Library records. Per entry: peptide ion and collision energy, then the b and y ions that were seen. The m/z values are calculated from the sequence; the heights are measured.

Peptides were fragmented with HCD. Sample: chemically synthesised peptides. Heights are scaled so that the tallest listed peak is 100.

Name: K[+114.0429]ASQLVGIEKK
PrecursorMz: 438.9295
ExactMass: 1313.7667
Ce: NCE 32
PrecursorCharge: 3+
mz_values: [147.1128, 265.1401, 275.2078, 287.6816, 314.1823, 337.2158, 401.2143, 404.2504, 517.3344, 529.2729, 536.8217, 574.3559, 642.3569, 673.4243, 741.4254, 786.5084, 798.4468, 1001.5990, 1072.6361]
intensity_values: [8, 2, 23, 8, 7, 6, 4, 11, 7, 38, 2, 100, 38, 33, 2, 8, 2, 3, 1]
label: ["y1", "b4(2+)", "y2", "y5(2+)", "b2", "y6(2+)", "b3", "y3", "y4", "b4", "y10(2+)", "y5", "b5", "y6", "b6", "y7", "b7", "y9", "y10"]

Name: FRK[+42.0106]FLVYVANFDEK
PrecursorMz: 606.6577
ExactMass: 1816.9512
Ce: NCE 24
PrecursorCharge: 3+
mz_values: [147.1128, 276.1554, 311.1790, 362.1690, 367.7210, 391.1823, 411.7032, 417.2552, 493.2349, 498.7869, 538.2507, 548.3211, 621.3508, 652.2937, 723.3308, 734.4348, 822.3992, 833.5032, 985.4625, 996.5665, 1084.5310, 1095.6350]
intensity_values: [1, 7, 2, 2, 21, 3, 9, 21, 18, 29, 6, 11, 11, 32, 100, 41, 53, 63, 74, 42, 11, 6]
label: ["y1", "y2", "b4(2+)", "y6(2+)", "b5(2+)", "y3", "y7(2+)", "b6(2+)", "y8(2+)", "b7(2+)", "y4", "b8(2+)", "b4", "y5", "y6", "b5", "y7", "b6", "y8", "b7", "y9", "b8"]

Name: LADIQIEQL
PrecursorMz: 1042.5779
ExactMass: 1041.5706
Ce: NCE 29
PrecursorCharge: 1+
mz_values: [185.1284, 260.1605, 300.1554, 389.2031, 413.2395, 502.2871, 541.2980, 630.3457, 654.3821, 783.4247, 911.4833]
intensity_values: [4, 11, 58, 7, 33, 6, 100, 13, 62, 49, 20]
label: ["b2", "y2", "b3", "y3", "b4", "y4", "b5", "y5", "b6", "b7", "b8"]

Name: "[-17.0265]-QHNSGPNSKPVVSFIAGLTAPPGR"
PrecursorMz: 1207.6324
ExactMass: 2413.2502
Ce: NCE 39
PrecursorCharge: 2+
mz_values: [175.1190, 249.0982, 329.1932, 363.1411, 426.2459, 450.1732, 497.2831, 507.1946, 598.3307, 604.2474, 643.3668, 711.4148, 718.2903, 768.4363, 805.3223, 839.4734, 933.4173, 952.5574, 1083.5869, 1099.6259, 1186.6578, 1285.7263, 1384.7947, 1481.8475, 1609.9424, 1696.9745]
intensity_values: [13, 33, 5, 34, 49, 22, 14, 22, 8, 4, 4, 3, 9, 9, 7, 12, 5, 5, 2, 9, 19, 11, 6, 100, 11, 6]
label: ["y1", "b2", "y3", "b3", "y4", "b4", "y5", "b5", "y6", "b6", "y13(2+)", "y7", "b7", "y8", "b8", "y9", "b9", "y10", "y22(2+)", "y11", "y12", "y13", "y14", "y15", "y16", "y17"]

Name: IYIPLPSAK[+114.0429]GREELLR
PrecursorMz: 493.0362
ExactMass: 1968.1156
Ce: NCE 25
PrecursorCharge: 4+
mz_values: [175.1190, 277.1547, 390.2387, 395.8948, 436.7511, 457.2564, 487.2915, 494.9511, 527.3020, 557.8200, 564.9967, 593.3386, 600.3755, 636.8546, 685.3810, 741.9230, 790.4493]
intensity_values: [1, 28, 8, 1, 2, 49, 12, 2, 35, 5, 36, 8, 5, 24, 100, 7, 25]
label: ["y1", "b2", "b3", "y9(3+)", "y7(2+)", "y11(3+)", "b4", "y12(3+)", "y13(3+)", "y8(2+)", "y14(3+)", "y9(2+)", "b5", "y10(2+)", "y11(2+)", "y12(2+)", "y13(2+)"]